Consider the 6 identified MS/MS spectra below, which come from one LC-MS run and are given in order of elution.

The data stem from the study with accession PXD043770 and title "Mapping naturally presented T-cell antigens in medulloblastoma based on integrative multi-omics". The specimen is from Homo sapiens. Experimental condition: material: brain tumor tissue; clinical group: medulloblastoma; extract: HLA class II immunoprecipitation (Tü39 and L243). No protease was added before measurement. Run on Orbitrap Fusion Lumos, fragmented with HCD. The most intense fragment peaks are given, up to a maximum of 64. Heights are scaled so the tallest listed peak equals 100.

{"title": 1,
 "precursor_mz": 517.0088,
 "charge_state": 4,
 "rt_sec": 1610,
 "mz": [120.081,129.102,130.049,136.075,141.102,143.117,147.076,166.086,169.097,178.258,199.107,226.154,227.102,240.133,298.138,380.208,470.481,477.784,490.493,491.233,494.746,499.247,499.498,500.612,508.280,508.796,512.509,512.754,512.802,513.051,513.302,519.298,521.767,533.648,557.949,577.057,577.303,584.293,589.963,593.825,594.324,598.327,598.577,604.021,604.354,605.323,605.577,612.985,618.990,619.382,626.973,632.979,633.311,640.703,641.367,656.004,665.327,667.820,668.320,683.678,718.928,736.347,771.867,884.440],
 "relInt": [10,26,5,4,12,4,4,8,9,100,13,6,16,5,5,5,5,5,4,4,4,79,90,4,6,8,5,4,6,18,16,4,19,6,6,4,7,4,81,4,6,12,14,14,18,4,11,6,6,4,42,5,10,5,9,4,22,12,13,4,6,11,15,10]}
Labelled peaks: 380.208 is y6++ | 521.767 is y9++ +PAD | 667.820 is y11++ +YE | 736.347 is y12++ +H | 491.233 is y12+++ | 771.867 is y13++ +A | 884.440 is y15++ +PK | 589.963 is y15+++ | 632.979 is y16+++ +E | 665.327 is y17+++ +P | 499.247 is y17++++ | 169.097 is b2 +AP | 298.138 is b3 +E | 594.324 is b6 +PKA | 130.049 is y1-H2O | 577.303 is b6-NH3 | 141.102 is a2 | 512.509 is p-H2O++++ | 512.754 is p-NH3++++ | 136.075 is imm(Y) | 499.498 is y17++++ M+1 | 633.311 is y16+++ M+1 | 668.320 is y11++ M+1
Peptide: APEPKAHYEPADRAREVE
Reliability: 0.90
Monoisotopic mass: 2064.0025 Da | Observed mass: 2064.006 Da | Order taken from the database: P4-K5, Y8-E9, P10-D12, R13-E18

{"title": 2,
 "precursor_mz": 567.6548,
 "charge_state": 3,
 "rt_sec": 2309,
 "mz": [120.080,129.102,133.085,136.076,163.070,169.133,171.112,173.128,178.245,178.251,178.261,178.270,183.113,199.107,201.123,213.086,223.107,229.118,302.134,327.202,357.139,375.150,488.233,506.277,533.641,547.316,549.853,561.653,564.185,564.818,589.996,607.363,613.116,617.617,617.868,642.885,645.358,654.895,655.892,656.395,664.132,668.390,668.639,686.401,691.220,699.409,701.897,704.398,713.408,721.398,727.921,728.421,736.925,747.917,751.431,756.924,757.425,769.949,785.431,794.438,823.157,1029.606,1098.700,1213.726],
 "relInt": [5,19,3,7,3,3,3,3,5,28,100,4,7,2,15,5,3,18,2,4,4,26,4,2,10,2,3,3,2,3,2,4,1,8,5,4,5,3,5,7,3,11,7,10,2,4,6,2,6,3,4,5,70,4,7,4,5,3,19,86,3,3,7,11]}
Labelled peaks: 163.070 is y2 +SG | 375.150 is y4 +PD | 488.233 is y5 +L | 642.885 is y12++ | 686.401 is y13++ +S | 736.925 is y14++ +T | 794.438 is y15++ +D | 229.118 is b2 +ID | 1213.726 is b11 | 607.363 is b11++ | 769.949 is b14++ +LPD | 357.139 is y4-H2O | 727.921 is y14-H2O++ | 785.431 is y15-H2O++ | 201.123 is a2 | 561.653 is p-H2O+++ | 213.086 is int(PD) | 728.421 is y14-H2O++ M+1
Peptide: IDTSTIVRKKALPDSG
Reliability: 0.90
Monoisotopic mass: 1699.9468 Da | Observed mass: 1699.943 Da | Order taken from the database: T5-A11, P13-D14, S15-G16

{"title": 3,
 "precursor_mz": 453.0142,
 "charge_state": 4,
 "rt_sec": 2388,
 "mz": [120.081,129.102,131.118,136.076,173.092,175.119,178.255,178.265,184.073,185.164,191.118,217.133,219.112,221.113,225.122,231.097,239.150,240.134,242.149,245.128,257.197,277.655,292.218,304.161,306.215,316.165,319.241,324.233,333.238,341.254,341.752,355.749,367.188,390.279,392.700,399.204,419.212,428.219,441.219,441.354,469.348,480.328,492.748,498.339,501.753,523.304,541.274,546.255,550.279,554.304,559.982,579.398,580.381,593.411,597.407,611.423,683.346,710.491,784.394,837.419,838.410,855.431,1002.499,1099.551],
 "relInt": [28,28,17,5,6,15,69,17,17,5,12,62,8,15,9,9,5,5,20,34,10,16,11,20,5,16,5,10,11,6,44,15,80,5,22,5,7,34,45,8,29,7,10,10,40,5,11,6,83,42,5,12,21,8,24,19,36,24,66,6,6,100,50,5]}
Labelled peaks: 175.119 is y1 +R | 304.161 is y2 +E | 441.219 is y3 +H | 221.113 is y3++ | 554.304 is y4 +L | 277.655 is y4++ | 683.346 is y5 +E | 784.394 is y6 +T | 392.700 is y6++ | 855.431 is y7 +A | 428.219 is y7++ | 1002.499 is y8 +F | 501.753 is y8++ | 1099.551 is y9 +P | 550.279 is y9++ | 367.188 is y9+++ | 523.304 is y13+++ | 242.149 is b2 +LQ | 498.339 is b4 +KK | 611.423 is b5 +L | 306.215 is b5++ | 710.491 is b6 +V | 355.749 is b6++ | 837.419 is y7-H2O | 838.410 is y7-NH3 | 419.212 is y7-H2O++ | 492.748 is y8-H2O++ | 541.274 is y9-H2O++ | 225.122 is b2-NH3 | 480.328 is b4-H2O | 593.411 is b5-H2O | 173.092 is int(AT) | 191.118 is int(FA-CO) | 217.133 is int(PF-CO) | 219.112 is int(FA) | 231.097 is int(TE) | 245.128 is int(PF) | 257.197 is int(KK) | 316.165 is int(PFA) | 341.254 is int(KLV) | 469.348 is int(KKLV) | 546.255 is int(PFATE) | 120.081 is imm(F)
Peptide: LQKKLVPFATELHER
Reliability: 0.99
Monoisotopic mass: 1808.0309 Da | Observed mass: 1808.028 Da | Order taken from the database: L1-Q2

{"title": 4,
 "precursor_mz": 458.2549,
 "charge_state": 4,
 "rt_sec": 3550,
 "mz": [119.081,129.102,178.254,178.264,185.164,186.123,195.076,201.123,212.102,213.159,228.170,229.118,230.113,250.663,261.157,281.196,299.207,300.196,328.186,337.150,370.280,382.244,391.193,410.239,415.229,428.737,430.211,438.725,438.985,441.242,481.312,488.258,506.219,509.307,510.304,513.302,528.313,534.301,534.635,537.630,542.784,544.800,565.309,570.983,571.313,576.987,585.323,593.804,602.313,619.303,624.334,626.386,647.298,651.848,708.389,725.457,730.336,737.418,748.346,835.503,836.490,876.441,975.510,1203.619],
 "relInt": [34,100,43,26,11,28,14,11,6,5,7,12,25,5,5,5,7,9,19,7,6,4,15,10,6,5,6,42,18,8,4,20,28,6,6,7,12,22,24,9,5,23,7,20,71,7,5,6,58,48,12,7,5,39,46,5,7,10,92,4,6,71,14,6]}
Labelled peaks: 391.193 is y3 +RDT | 506.219 is y4 +D | 619.303 is y5 +L | 748.346 is y6 +E | 876.441 is y7 +K | 438.725 is y7++ | 975.510 is y8 +V | 488.258 is y8++ | 544.800 is y9++ +L | 1203.619 is y10 +D | 602.313 is y10++ | 651.848 is y11++ +V | 708.389 is y12++ +I | 534.301 is y14+++ +GK | 576.987 is y15+++ +Q | 230.113 is b2 +TQ | 415.229 is b4 +GK | 528.313 is b5 +I | 570.983 is b15+++ | 730.336 is y6-H2O | 430.211 is y7-NH3++ | 593.804 is y10-NH3++ | 212.102 is b2-H2O | 510.304 is b5-H2O | 185.164 is int(IV-CO) | 186.123 is int(GK) | 201.123 is int(DL-CO) | 213.159 is int(IV) | 228.170 is int(VK) | 229.118 is int(DL) | 299.207 is int(GKI) | 328.186 is int(IVD) | 534.635 is y14+++ M+1
Peptide: TQGKIVDLVKELDRDT
Reliability: 0.99
Monoisotopic mass: 1828.9894 Da | Observed mass: 1828.990 Da | Order taken from the database: G3-K4, R14-D15

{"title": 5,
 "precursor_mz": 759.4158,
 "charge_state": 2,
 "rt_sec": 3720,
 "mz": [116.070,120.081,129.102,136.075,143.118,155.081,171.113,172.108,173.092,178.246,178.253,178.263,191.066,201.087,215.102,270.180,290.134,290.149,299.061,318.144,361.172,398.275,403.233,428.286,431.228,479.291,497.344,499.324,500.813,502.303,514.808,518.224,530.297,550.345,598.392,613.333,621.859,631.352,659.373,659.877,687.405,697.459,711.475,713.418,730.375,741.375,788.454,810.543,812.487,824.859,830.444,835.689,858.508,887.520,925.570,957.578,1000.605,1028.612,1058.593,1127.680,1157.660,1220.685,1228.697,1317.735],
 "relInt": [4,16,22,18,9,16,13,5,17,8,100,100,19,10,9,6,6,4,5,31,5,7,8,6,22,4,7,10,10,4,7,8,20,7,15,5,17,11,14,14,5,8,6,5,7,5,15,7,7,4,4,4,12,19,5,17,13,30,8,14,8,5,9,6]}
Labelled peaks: 191.066 is y2 +DG | 290.134 is y3 +V | 361.172 is y4 +A | 687.405 is y7 +KVV | 788.454 is y8 +T | 887.520 is y9 +V | 1000.605 is y10 +L | 500.813 is y10++ | 1220.685 is y12 +GY | 1317.735 is y13 +P | 659.373 is y13++ | 201.087 is b2 +AE | 518.224 is b5 +PGY | 730.375 is b7 +LV | 1058.593 is b10 +TKV | 1157.660 is b11 +V | 1228.697 is b12 +A | 173.092 is a2 | 270.180 is int(VVA) | 318.144 is int(PGY) | 398.275 is int(KVVA) | 428.286 is int(VTKV) | 431.228 is int(PGYL) | 530.297 is int(PGYLV) | 136.075 is imm(Y) | 659.877 is y13++ M+1
Peptide: AEPGYLVTKVVAVDG
Reliability: 0.99
Monoisotopic mass: 1516.8137 Da | Observed mass: 1516.817 Da | Order taken from the database: A1-E2, G4-Y5, K9-V10, D14-G15

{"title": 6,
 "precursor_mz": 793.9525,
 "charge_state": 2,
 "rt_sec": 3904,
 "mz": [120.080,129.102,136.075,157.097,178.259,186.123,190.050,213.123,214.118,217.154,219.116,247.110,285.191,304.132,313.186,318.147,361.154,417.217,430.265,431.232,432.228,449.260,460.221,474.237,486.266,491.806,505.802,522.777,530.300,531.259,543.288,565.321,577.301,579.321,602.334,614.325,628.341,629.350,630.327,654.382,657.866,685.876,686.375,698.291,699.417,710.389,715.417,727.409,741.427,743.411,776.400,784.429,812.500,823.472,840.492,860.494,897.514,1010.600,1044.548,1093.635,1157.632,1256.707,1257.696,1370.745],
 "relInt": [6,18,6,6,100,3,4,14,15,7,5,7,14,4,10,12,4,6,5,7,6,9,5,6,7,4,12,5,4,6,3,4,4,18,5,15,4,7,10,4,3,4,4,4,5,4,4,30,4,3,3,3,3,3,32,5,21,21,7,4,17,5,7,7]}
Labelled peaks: 217.154 is y2 +VV | 430.265 is y5 +VGG | 577.301 is y6 +M[+15.9949] | 860.494 is y9 +IGL | 157.097 is b2 +VG | 486.266 is b5 +SNK | 543.288 is b6 +G | 614.325 is b7 +A | 727.409 is b8 +I | 840.492 is b9 +I | 897.514 is b10 +G | 449.260 is b10++ | 1010.600 is b11 +L | 505.802 is b11++ | 1157.632 is b12 +M[+15.9949] | 579.321 is b12++ | 1256.707 is b13 +V | 1370.745 is b15 +GG | 685.876 is b15++ | 313.186 is y4-H2O | 710.389 is b8-NH3 | 823.472 is b9-NH3 | 1093.635 is b12-CH4SO | 129.102 is a2 | 699.417 is a8 | 812.500 is a9 | 186.123 is int(KG) | 214.118 is int(VGG) | 219.116 is int(M[+15.9949]V-CO) | 247.110 is int(M[+15.9949]V) | 304.132 is int(M[+15.9949]VG) | 318.147 is int(GLM[+15.9949]) | 361.154 is int(M[+15.9949]VGG) | 417.217 is int(GLM[+15.9949]V) | 431.232 is int(IGLM[+15.9949]) | 686.375 is b15++ M+1
Peptide: VGSNKGAIIGLM[+15.9949]VGGVV
Reliability: 0.99
Monoisotopic mass: 1585.8862 Da | Observed mass: 1585.890 Da | Order taken from the database: V1-G2, S3-K5